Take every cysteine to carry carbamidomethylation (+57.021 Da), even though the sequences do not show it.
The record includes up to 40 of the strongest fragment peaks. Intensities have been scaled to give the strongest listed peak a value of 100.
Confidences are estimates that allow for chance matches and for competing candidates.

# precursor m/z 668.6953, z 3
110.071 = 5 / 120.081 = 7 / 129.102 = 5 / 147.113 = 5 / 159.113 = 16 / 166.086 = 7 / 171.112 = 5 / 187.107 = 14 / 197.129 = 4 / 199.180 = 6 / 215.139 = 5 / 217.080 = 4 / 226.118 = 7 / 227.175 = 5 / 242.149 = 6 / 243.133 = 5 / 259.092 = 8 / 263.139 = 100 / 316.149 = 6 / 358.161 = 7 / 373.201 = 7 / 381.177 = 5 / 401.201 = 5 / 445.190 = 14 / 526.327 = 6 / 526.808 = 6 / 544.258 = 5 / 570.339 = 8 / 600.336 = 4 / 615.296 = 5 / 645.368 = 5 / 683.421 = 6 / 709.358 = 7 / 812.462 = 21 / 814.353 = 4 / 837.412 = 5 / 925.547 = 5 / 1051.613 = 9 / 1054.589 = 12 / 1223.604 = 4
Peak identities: 147.113 y1; 381.177 y3; 709.358 y6; 837.412 y7; 570.339 b5; 683.421 b6; 812.462 b7; 925.547 b8; 1054.589 b9; 129.102 y1-H2O
Match: RTLQALEIELQSQLSM[Oxidation]K
Confidence: high, 99%
Other possibilities: none
Mods: oxidation on M16
Elemental formula: C85H150N24O29S
Precursor error: -4.0 ppm
Intensity explained: 21%
Bond coverage: 9 of 16
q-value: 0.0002
Order taken from the database: R1-A5, S12-L14, S15-M16

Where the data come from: The sample is from Bos taurus. Sample conditions: strain: Holstein; material: rumen epithelium. Digest: trypsin. Instrument = Q Exactive HF; fragmentation = HCD.